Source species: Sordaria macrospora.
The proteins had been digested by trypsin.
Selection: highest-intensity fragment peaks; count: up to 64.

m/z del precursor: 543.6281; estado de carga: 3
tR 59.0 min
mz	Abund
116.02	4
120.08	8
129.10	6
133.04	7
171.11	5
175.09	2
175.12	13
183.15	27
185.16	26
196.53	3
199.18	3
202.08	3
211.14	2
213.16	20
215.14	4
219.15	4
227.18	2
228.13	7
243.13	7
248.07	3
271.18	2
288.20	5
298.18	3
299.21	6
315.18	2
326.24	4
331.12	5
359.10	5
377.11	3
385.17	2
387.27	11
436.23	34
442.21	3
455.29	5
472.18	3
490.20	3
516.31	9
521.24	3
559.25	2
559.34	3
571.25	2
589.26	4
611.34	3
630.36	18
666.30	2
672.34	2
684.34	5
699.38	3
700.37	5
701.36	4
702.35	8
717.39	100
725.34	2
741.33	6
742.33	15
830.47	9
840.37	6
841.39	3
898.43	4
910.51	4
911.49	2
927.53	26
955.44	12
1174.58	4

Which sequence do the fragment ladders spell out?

The precursor m/z of 543.6281 at charge 3+ translates to a neutral mass of 1627.862 Da.

y fragments, read from the C-terminus, starting with one water and one proton (19.018):
y1 175.12: +156.10 = R
y2 288.20: +113.08 = L/I
y3 387.27: +99.07 = V
y4 516.31: +129.04 = E
y5 630.36: +114.05 = N
y6 717.39: +87.03 = S
y7 830.47: +113.08 = L/I
y8 927.53: +97.06 = P
y10 1174.58: +247.05 = a gap that may be C(+57.02) + S (this step gives no order)
From the final y ion to the whole peptide (MH+): 454.29 = an unassigned stretch

b-ion ladder, read starting at the N-terminus, from a single proton (1.007):
b2 213.16: +212.15 = a gap that may be L/I + V (this step gives no order)
b3 326.24: +113.08 = L/I
b4 455.29: +129.05 = E
b6 702.35: +247.06 = a gap that may be C(+57.02) + S (this step gives no order)

Putting the steps together: {212.15}LE{247.06}PLSNEVLR. This is not a full sequence. Leu and Ile weigh the same, so both are written L.

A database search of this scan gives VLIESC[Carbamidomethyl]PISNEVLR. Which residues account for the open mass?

The gap of 212.15 is VL, calculated 212.152.
The gap of 247.06 is SC[Carbamidomethyl], calculated 247.063.
Its calculated mass is 1627.860 Da, and the precursor gives 1627.862.

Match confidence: near certain
Assignments:
y6 717.39
int PI-CO 183.15
a2 185.16
y8 927.53
b2 213.16
y5 630.36
y1 175.12
y3 387.27
y7 830.47
y4 516.31
b6 702.35
int IE 243.13
imm(C(cam)) 133.04
y2 288.20
b4 455.29
y6-NH3 700.37
b6-H2O 684.34
int ESC[Carbamidomethyl]-H2O 359.10
int SNE 331.12
y8-NH3 910.51
int IE-CO 215.14
b3 326.24
y10 1174.58
int IESC[Carbamidomethyl] 490.20
int LI-CO 199.18
int SN 202.08
int PIS 298.18
int SC[Carbamidomethyl] 248.07
y6-H2O 699.38
int ESC[Carbamidomethyl] 377.11
int PI 211.14
y2-NH3 271.18
int LI 227.18